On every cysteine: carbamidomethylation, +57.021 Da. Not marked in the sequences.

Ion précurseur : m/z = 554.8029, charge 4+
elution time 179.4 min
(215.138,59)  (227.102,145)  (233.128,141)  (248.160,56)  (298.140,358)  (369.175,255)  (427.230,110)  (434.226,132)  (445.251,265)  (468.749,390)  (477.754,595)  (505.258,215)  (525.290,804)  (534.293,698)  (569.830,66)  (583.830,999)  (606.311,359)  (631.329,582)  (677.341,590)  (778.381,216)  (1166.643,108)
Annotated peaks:
215.138 → internal-LT
248.160 → y2
427.230 → b7^2
434.226 → y4
468.749 → b8-H2O^2
477.754 → b8^2
505.258 → y5
525.290 → b9-H2O^2
534.293 → b9^2
583.830 → b10^2
606.311 → y6
677.341 → y7
1166.643 → b10
Assignment: RAMLMHLTLVPYIATAGETK (90%)
Theoretical neutral mass: 2215.1857 Da | Precursor error: -1.5 ppm | Explained intensity: 72% | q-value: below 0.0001 | Protein's organism: Pseudomonas putida | Observed mass: 2215.182 Da | Order not shown by the fragments: R1-L7, P11-I13, G17-E18, T19-K20

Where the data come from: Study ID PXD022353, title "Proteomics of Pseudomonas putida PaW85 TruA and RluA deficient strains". Taxonomy: Pseudomonas putida KT2440. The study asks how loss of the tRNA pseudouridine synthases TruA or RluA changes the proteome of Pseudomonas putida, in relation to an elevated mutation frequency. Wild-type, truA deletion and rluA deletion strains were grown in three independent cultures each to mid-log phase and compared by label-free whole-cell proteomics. Sample conditions: strain: PaW85 (KT2440 isogenic); material: whole cells; genotype: rluA deletion; medium: M9 glucose + casamino acids; time: mid-log phase. Proteolysis was carried out with trypsin. Data acquired on LTQ Orbitrap XL.